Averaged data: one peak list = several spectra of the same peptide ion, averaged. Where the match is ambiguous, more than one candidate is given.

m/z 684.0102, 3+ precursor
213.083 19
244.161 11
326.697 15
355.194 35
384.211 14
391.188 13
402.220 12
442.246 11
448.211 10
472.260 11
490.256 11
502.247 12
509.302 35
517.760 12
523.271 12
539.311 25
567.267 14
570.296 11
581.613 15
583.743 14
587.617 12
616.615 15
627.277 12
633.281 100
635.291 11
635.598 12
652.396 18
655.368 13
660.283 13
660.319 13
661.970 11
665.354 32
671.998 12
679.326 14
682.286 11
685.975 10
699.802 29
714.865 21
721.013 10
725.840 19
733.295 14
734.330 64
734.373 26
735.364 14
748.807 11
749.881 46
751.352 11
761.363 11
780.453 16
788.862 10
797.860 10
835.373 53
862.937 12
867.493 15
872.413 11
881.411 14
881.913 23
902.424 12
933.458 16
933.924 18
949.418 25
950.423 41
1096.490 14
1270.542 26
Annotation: {"244.161": "a3", "355.194": "int. SPAV", "509.302": "int. PAVLQ", "539.311": "b6", "583.743": "y10-NH3²⁺", "627.277": "y11-NH3²⁺", "633.281": "y5", "652.396": "b7", "660.319": "y18³⁺", "699.802": "y12²⁺", "734.330": "y6", "780.453": "b8", "835.373": "y7", "867.493": "b9", "881.411": "y16-NH3²⁺", "881.913": "y16-NH3²⁺ iso1", "933.458": "y17²⁺", "949.418": "y8", "1096.490": "y9", "1270.542": "y11"}
First choice: AISPAVLQSSFNTTPEMEK 99%
Formula: C89H144N22O31S
Calculated monoisotopic mass: 2049.0089 Da
Intensity explained: 46%
Order not fixed by the main ion series: S3-V6, P15-K19

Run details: The sample originates from Zea mays. Fragmentation | CID.